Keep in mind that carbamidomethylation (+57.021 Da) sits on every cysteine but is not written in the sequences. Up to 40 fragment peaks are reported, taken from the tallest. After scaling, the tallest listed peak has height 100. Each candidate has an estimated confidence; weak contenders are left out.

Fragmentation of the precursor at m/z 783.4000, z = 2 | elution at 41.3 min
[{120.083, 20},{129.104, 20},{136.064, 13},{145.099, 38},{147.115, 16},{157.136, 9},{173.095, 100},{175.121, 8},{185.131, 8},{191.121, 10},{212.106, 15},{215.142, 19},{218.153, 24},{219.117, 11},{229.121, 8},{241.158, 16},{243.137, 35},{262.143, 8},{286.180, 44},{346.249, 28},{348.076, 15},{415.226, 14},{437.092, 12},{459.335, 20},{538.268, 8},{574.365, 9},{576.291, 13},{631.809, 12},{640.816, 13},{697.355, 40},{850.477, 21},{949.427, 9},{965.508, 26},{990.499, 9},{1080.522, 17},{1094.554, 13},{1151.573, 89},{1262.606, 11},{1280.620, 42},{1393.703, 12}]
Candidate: TALEGEDFEDIKAK 99%
Monoisotopic mass: 1564.7621 Da
Error: +14.9 ppm
Share of listed intensity explained: 82%
Protein: Chaperone protein DnaK (dnaK, A0A1D2KP24)
Assignments:
mz,ion
120.083,imm F
129.104,y1-H2O
145.099,a2
147.115,y1
157.136,int(AL-CO)
173.095,b2
185.131,int(AL)
215.142,int(LE-CO)
218.153,y2
229.121,int(DI)
243.137,int(LE)
286.180,b3
346.249,y3
415.226,b4
459.335,y4
574.365,y5
576.291,y10^2
631.809,y11-H2O^2
640.816,y11^2
697.355,y12^2
850.477,y7
965.508,y8
1094.554,y9
1151.573,y10
1262.606,y11-H2O
1280.620,y11
1393.703,y12

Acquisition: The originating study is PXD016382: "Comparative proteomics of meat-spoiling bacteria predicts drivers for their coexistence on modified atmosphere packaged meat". Experimental condition: material: bacterial cells; medium: meat simulation medium; time: exponential growth phase. Proteolysis: trypsin. Spectra were recorded on Q Exactive HF-X using HCD fragmentation.